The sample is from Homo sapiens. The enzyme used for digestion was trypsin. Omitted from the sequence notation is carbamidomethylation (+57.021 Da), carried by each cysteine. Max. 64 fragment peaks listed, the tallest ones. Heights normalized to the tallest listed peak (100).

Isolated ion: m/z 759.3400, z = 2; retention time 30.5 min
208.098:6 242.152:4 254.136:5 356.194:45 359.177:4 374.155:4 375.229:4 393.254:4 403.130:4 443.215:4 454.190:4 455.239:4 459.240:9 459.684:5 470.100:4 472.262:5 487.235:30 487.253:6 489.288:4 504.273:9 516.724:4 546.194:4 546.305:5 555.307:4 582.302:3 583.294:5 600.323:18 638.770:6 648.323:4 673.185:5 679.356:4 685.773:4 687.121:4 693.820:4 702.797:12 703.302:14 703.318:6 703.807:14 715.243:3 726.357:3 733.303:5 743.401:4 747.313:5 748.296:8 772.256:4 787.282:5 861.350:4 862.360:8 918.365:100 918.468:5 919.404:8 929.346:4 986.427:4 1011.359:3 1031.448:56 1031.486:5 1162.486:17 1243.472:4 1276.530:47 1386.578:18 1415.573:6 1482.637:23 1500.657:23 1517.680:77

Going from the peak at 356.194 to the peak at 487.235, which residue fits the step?
The separation is 131.041, consistent with methionine (M) at residue mass 131.040.

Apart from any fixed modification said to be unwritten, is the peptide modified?
Yes: phosphorylation on Y8.

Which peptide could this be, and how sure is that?
IQNMLGNY(ph)EEVK - 99%

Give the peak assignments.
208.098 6 unknown
242.152 4 b2
254.136 5 unknown
356.194 45 b3
359.177 4 NML internal
374.155 4 unknown
375.229 4 y3
393.254 4 unknown
403.130 4 unknown
443.215 4 unknown
454.190 4 unknown
455.239 4 unknown
459.240 9 a4
459.684 5 y7++
470.100 4 unknown
472.262 5 unknown
487.235 30 b4
487.253 6 unknown
489.288 4 unknown
504.273 9 y4
516.724 4 unknown
546.194 4 unknown
546.305 5 unknown
555.307 4 unknown
582.302 3 b5-H2O
583.294 5 b5-NH3
600.323 18 b5
638.770 6 y10++
648.323 4 unknown
673.185 5 unknown
679.356 4 unknown
685.773 4 unknown
687.121 4 unknown
693.820 4 unknown
702.797 12 y11++
703.302 14 y11++ M+1
703.318 6 unknown
703.807 14 y11++ M+2
715.243 3 unknown
726.357 3 unknown
733.303 5 unknown
743.401 4 unknown
747.313 5 unknown
748.296 8 unknown
772.256 4 unknown
787.282 5 unknown
861.350 4 y6
862.360 8 unknown
918.365 100 y7
918.468 5 unknown
919.404 8 unknown
929.346 4 unknown
986.427 4 unknown
1011.359 3 unknown
1031.448 56 y8
1031.486 5 unknown
1162.486 17 y9
1243.472 4 unknown
1276.530 47 y10
1386.578 18 y11-H2O
1415.573 6 unknown
1482.637 23 unknown
1500.657 23 unknown
1517.680 77 p

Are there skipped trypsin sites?
Missed sites: 0.

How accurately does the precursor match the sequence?
A theoretical m/z of 759.3389 puts the error at +1.4 ppm.

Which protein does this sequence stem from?
AF4/FMR2 family member 1 (AFF1, P51825), residues 57 to 68.